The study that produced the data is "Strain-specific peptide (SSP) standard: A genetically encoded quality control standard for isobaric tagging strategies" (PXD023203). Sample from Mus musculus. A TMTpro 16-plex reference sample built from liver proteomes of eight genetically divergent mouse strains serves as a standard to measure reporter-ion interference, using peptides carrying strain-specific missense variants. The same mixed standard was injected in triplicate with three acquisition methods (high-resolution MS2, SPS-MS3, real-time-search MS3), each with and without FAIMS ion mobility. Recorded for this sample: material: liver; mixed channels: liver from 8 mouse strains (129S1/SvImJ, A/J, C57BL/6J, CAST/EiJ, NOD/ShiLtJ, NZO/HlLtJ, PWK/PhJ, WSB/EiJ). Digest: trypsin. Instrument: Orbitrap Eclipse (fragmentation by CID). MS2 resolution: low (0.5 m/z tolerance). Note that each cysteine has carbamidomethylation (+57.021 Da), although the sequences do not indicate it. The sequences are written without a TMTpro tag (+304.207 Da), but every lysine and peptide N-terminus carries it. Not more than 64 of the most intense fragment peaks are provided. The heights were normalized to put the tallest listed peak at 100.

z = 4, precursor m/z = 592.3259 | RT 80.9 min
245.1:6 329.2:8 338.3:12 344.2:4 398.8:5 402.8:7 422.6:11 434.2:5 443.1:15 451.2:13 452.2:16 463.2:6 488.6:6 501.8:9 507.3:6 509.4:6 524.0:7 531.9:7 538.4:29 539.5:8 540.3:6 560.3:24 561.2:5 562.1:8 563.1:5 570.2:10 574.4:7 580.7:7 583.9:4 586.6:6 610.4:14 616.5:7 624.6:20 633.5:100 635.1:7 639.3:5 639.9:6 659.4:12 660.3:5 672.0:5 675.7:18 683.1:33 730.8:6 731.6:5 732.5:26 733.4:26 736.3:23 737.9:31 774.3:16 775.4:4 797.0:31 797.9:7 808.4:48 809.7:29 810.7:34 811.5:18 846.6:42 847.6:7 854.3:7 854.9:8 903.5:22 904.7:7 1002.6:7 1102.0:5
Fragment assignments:
y1	451.2
y2	538.4
y3++	338.3
y8++	633.5
y8+++	422.6
y9++	683.1
y10++	732.5
y12++	854.3
y12+++	570.2
b3	560.3
b4	659.4
b6	903.5
b7	1002.6
b7++	501.8
b10++	675.7
b13++	846.6
b6++ or y5++	452.2
y4 or b5	774.3
y11++ or b12++	797.0
y2 isotope	539.5
b3 isotope	561.2
b4 isotope	660.3
b6 isotope	904.7
Putative IDs:
1. VGVVDEVVPEDQVHSK + a sodium ion in place of a proton (+21.982 Da) (site open) (confidence 90%)
Taxon: Mus musculus | Precursor neutral mass: 2365.274 Da